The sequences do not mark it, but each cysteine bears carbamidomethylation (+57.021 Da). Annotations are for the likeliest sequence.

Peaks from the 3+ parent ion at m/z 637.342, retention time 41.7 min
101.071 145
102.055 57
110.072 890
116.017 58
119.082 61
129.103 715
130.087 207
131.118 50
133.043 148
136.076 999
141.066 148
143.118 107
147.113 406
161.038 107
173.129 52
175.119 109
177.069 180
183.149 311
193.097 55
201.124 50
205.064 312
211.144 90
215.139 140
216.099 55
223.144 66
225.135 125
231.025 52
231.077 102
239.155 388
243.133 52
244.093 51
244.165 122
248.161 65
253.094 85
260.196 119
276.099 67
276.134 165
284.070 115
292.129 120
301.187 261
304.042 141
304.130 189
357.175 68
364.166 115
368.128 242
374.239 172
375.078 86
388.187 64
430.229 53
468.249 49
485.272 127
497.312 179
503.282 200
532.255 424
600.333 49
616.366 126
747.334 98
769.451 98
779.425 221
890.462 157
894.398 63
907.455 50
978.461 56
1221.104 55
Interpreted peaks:
147.113 y(1)
364.166 y(3)
532.255 y(5)
747.334 y(7)
769.451 b(7)
129.103 y(1)-H2O
130.087 y(1)-NH3
890.462 y(17)-NH3^2
102.055 Imm-E
133.043 Imm-C(cam)
Putative peptide: IKLEGEVPSPINTPAGCK (probable, 90%)
Formula: C83H140N22O27S
Calculated monoisotopic mass: 1908.9979 Da
Explained intensity: 23%
Cleavages seen: 5 of 17
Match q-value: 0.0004
Measured neutral mass: 1909.004 Da
Residues the ladder does not order: I1-V7, P8-I11, N12-T13, P14-A15, G16-C17
Likely co-fragmented peptide: M(ox)GYQYIENLK (2+), giving b(2) 205.064, y(2) 260.196, b(3) 368.128, y(3) 374.239, y(4) 503.282, y(5) 616.366

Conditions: Recorded for this sample: organism: Treponema pedis; material: cell pellet. Proteolysis: trypsin. Data acquired on Q Exactive.